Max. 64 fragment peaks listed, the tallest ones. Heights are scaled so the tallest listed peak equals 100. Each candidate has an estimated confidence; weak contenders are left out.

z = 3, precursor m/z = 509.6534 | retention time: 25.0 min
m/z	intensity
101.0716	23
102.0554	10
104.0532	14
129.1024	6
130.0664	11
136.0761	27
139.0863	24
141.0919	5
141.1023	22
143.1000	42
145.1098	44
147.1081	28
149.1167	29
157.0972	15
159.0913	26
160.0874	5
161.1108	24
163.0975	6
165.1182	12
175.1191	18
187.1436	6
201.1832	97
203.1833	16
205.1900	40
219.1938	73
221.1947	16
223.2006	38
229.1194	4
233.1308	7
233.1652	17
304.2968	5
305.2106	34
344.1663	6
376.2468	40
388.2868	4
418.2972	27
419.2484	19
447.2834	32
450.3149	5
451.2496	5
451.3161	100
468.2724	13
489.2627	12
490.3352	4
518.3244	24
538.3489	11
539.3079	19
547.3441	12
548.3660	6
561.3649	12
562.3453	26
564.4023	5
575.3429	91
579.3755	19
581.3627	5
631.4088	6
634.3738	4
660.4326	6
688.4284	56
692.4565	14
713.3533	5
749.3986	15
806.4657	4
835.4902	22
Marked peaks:
ion	m/z
Imm-Q	101.07
intact tag	305.21
b1	376.25
b2	447.28
y1	451.32
a3	547.34
y2-H2O	561.36
y2-NH3	562.35
b3	575.34
y2	579.38
a4	660.43
b4	688.43
y3	692.46
b5	835.49
Suggested sequence: [iTRAQ8plex]-AAQLFIQK[iTRAQ8plex]
Certainty: confident, 99%
Chemical formula: C57[13C]14H119N17[15N]2O17; Explained intensity: 35%; Bond coverage: 7 of 7; Observed mass: 1525.938 Da; Order not shown by the fragments: none

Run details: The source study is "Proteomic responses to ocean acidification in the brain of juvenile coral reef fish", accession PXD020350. The sample under study is from Acanthochromis polyacanthus. Sample conditions: material: whole brain; time: juvenile, 5 weeks old; extract: protein, tryptic peptides, SCX fractionated; mixed channels: control and elevated CO2 (short-term, long-term, inter-generational) for sensitive and tolerant parental phenotypes. enzyme=trypsin. The instrument used was Q Exactive HF.